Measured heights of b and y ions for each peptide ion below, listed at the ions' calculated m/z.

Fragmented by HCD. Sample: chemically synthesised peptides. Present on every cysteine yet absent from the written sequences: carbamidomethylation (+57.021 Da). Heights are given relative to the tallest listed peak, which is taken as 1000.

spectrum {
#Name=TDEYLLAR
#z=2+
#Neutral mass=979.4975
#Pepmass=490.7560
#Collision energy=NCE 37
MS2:
175.119 : 568 "y1"
217.082 : 1000 "b2"
236.666 : 7 "y4²⁺"
246.156 : 316 "y2"
318.197 : 5 "y5²⁺"
346.124 : 263 "b3"
359.240 : 597 "y3"
472.324 : 913 "y4"
509.188 : 15 "b4"
635.388 : 948 "y5"
764.430 : 838 "y6"
879.457 : 301 "y7"
}

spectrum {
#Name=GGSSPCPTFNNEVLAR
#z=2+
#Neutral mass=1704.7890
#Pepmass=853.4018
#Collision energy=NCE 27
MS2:
175.119 : 86 "y1"
202.082 : 24 "b3"
246.156 : 102 "y2"
289.114 : 66 "b4"
359.240 : 107 "y3"
386.167 : 17 "b5"
458.309 : 63 "y4"
546.198 : 116 "b6"
580.807 : 153 "y10²⁺"
660.822 : 138 "y11²⁺"
709.348 : 716 "y12²⁺"
752.864 : 122 "y13²⁺"
815.437 : 155 "y7"
962.505 : 105 "y8"
1063.553 : 51 "y9"
1160.606 : 1000 "y10"
1320.636 : 118 "y11"
1417.689 : 308 "y12"
}

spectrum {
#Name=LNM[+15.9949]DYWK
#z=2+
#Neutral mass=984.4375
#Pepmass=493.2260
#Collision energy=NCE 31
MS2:
147.113 : 333 "y1"
228.134 : 245 "b2"
333.192 : 375 "y2"
375.170 : 49 "b3"
379.663 : 38 "y5²⁺"
436.684 : 120 "y6²⁺"
490.197 : 52 "b4"
496.255 : 316 "y3"
611.282 : 311 "y4"
653.260 : 32 "b5"
758.318 : 638 "y5"
839.339 : 25 "b6"
872.361 : 1000 "y6"
}

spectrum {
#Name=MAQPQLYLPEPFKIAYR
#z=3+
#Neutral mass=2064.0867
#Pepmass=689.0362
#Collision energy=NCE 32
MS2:
175.119 : 222 "y1"
203.085 : 163 "b2"
331.143 : 242 "b3"
338.182 : 31 "y2"
409.219 : 55 "y3"
447.763 : 222 "y7²⁺"
522.303 : 84 "y4"
560.811 : 330 "y9²⁺"
617.353 : 176 "y10²⁺"
650.398 : 101 "y5"
669.339 : 40 "b6"
698.885 : 118 "y11²⁺"
755.427 : 139 "y12²⁺"
797.467 : 69 "y6"
867.983 : 398 "y14²⁺"
894.520 : 301 "y7"
945.486 : 30 "b8"
967.530 : 34 "y16²⁺"
1023.562 : 43 "y8"
1120.615 : 1000 "y9"
1233.699 : 162 "y10"
1396.762 : 107 "y11"
1509.846 : 92 "y12"
}

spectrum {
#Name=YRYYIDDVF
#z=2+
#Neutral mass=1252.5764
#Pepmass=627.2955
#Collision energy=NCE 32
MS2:
166.086 : 294 "y1"
265.155 : 29 "y2"
320.172 : 24 "b2"
483.235 : 12 "b3"
646.298 : 107 "b4"
759.382 : 66 "b5"
874.409 : 106 "b6"
989.436 : 1000 "b7"
1088.505 : 105 "b8"
}

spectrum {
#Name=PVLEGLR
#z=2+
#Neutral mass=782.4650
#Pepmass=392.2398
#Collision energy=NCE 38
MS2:
175.119 : 518 "y1"
197.128 : 406 "b2"
345.224 : 449 "y3"
474.267 : 263 "y4"
587.351 : 1000 "y5"
686.420 : 504 "y6"
}

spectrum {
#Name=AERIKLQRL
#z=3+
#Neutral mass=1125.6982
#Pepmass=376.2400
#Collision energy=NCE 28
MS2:
179.098 : 22 "b3²⁺"
201.087 : 73 "b2"
208.634 : 15 "y3²⁺"
265.176 : 95 "y4²⁺"
288.203 : 77 "y2"
299.687 : 50 "b5²⁺"
329.224 : 34 "y5²⁺"
356.229 : 209 "b6²⁺"
357.188 : 395 "b3"
385.766 : 20 "y6²⁺"
416.262 : 950 "y3"
463.817 : 260 "y7²⁺"
470.272 : 198 "b4"
498.309 : 14 "b8²⁺"
528.338 : 787 "y8²⁺"
529.346 : 1000 "y4"
598.367 : 420 "b5"
657.441 : 117 "y5"
770.525 : 22 "y6"
}